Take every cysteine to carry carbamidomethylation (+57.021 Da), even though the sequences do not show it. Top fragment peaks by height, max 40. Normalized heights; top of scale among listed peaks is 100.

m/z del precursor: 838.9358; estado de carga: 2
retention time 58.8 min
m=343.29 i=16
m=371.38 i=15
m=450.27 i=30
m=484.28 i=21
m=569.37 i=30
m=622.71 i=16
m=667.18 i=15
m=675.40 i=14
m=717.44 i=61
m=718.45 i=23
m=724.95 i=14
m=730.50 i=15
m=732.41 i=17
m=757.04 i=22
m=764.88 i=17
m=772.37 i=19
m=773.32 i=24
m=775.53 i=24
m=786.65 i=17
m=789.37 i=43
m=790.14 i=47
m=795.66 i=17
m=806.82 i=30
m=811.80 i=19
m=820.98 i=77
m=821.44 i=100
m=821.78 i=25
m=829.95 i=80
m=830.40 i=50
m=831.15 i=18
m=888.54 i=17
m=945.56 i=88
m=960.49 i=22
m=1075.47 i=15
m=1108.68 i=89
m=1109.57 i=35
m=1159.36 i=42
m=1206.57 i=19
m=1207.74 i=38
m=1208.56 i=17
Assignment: VPSGEVYGGNPAVFKR
Confidence in the match: 90%
PTMs: none
Formula: C76H117N21O22
Theoretical neutral mass: 1675.8682 Da
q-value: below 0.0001
Protein match: Gamma carbonic anhydrase (AB1Y20_008146, A0AB34IU48)
Position in protein: 188-203
Fragment assignments: 450.27 = y3+; 569.37 = b6+; 717.44 = y6+; 718.45 = y6+ iso1; 732.41 = b7+; 789.37 = b8+; 829.95 = parent-H2O++; 888.54 = y8+; 945.56 = y9+; 960.49 = b10+; 1108.68 = y10+; 1109.57 = y10+ iso1; 1207.74 = y11+; 1208.56 = y11+ iso1

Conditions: The sample derives from Prymnesium parvum. The sample: strain: 12B1; material: lyophilized cell pellet; extract: tryptic peptides (urea/SDS lysate). Proteolysis was carried out with trypsin. The fragmentation method was CID, and the measurements were made on Orbitrap Fusion. Low-resolution MS/MS; allow 0.5 m/z on fragment masses.